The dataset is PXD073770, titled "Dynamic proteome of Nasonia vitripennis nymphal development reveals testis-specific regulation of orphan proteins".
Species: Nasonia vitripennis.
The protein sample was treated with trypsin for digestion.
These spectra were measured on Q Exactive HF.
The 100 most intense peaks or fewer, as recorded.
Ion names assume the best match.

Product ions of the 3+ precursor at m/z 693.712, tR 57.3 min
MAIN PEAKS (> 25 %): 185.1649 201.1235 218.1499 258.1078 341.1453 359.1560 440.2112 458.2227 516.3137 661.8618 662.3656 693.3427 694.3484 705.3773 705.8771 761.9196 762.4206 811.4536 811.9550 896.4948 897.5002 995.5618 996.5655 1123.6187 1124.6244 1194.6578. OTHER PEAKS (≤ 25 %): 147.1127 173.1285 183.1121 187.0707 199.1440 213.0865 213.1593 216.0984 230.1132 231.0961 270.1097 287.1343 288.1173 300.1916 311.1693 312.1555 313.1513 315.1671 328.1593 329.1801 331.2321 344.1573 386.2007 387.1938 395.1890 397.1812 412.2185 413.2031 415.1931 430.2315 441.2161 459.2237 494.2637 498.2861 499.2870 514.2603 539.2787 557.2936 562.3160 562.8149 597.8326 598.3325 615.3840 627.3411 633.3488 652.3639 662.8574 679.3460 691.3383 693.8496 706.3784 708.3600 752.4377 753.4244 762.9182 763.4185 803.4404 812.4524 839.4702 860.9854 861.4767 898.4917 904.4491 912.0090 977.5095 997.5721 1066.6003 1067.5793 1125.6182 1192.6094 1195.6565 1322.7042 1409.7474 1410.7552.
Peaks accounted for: 147.1127 is y1, 185.1649 is int(VI-CO), 187.0707 is int(GE), 199.1440 is int(VV), 201.1235 is y2-NH3, 213.0865 is int(ET-H2O), 213.1593 is int(VI), 216.0984 is int(SGA), 218.1499 is y2, 230.1132 is a3, 231.0961 is int(ET), 258.1078 is b3, 270.1097 is int(GET-H2O), 287.1343 is int(SGAA), 288.1173 is int(GET), 300.1916 is int(TVV), 315.1671 is int(AVGS), 329.1801 is int(ISGA), 331.2321 is y3, 341.1453 is b4-H2O, 359.1560 is b4, 430.2315 is a5, 440.2112 is b5-H2O, 441.2161 is b5-H2O M+1, 458.2227 is b5, 459.2237 is b5 M+1, 498.2861 is y10++, 516.3137 is y5, 539.2787 is b6-H2O, 557.2936 is b6, 562.3160 is y12++, 562.8149 is y12++ M+1, 597.8326 is y13++, 598.3325 is y13++ M+1, 615.3840 is y6, 633.3488 is y14++, 652.3639 is b7-H2O, 661.8618 is y15++, 662.3656 is y15++ M+1, 705.3773 is y16++, 705.8771 is y16++ M+1, 706.3784 is y16++ M+2, 752.4377 is y7, 761.9196 is y17++, 762.4206 is y17++ M+1, 762.9182 is y17++ M+2, 763.4185 is y17++ M+3, 811.4536 is y18++, 811.9550 is y18++ M+1, 812.4524 is y18++ M+2, 839.4702 is y8, 860.9854 is y19++, 896.4948 is y9, 897.5002 is y9 M+1, 995.5618 is y10, 996.5655 is y10 M+1, 997.5721 is y10 M+2, 1066.6003 is y11, 1123.6187 is y12, 1124.6244 is y12 M+1, 1125.6182 is y12 M+2, 1194.6578 is y13, 1195.6565 is y13 M+1, 1322.7042 is y15, 1409.7474 is y16, 1410.7552 is y16 M+1
Assignment: AGETVVISGAAGAVGSHVGQIAK - 99%
PTMs: none | Calculated monoisotopic mass: 2078.1120 Da | Intensity explained: 80% | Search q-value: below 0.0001